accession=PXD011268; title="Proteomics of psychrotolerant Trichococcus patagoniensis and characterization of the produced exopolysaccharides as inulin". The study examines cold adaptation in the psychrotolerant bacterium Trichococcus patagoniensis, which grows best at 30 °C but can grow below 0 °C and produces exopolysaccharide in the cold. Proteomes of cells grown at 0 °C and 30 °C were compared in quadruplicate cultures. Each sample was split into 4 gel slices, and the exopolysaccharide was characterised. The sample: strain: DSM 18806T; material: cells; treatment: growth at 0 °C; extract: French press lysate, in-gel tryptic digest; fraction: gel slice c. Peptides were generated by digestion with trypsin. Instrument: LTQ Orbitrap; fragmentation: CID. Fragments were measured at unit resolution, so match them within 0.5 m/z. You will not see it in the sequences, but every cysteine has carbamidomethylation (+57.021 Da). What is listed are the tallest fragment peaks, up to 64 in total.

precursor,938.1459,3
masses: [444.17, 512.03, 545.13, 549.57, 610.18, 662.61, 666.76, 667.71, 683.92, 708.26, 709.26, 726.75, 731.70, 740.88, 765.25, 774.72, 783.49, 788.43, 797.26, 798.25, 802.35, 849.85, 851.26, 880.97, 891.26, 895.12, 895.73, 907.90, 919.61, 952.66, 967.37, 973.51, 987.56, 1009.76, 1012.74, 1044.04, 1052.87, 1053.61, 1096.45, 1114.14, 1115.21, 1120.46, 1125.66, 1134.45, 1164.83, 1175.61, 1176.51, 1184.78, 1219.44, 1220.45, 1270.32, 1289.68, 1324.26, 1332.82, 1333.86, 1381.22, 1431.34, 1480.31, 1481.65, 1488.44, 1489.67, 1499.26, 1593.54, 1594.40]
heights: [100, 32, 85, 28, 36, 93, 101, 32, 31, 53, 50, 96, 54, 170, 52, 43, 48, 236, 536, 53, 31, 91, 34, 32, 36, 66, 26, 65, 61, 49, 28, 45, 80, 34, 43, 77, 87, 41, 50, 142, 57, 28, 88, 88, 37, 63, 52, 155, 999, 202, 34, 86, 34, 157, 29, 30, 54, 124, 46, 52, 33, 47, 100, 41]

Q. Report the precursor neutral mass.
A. Evaluating 3 × (m/z − 1.00728) gives 2811.416 Da.

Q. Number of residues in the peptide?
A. A total of 25 residues.

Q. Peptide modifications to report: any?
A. Affirmative: oxidation on M9.

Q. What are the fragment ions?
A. {"y4": 444.17, "y5": 545.13, "y6": 708.26, "y11": 1219.44, "y11²⁺": 610.18, "y12²⁺": 666.76, "y16²⁺": 849.85, "b8": 967.37, "b9": 1114.14, "b11": 1324.26, "b11²⁺": 662.61, "b13": 1480.31, "b13²⁺": 740.88, "b14": 1593.54, "b14²⁺": 797.26, "b19²⁺": 1052.87, "b20²⁺": 1134.45, "b21²⁺": 1184.78, "y8-NH3": 891.26, "b14-H2O²⁺": 788.43, "b18-H2O²⁺": 987.56, "y23-H2O²⁺ or b23²⁺": 1289.68, "b9 iso1": 1115.21, "y11 iso1": 1220.45, "b14 iso1": 1594.40}

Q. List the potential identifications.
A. SEYNKTEDM(+15.99)PIGVLPVDSIYTPISK
Conf.: 0.99

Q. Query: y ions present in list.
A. y4, y5, y6, y11, y12 and y16.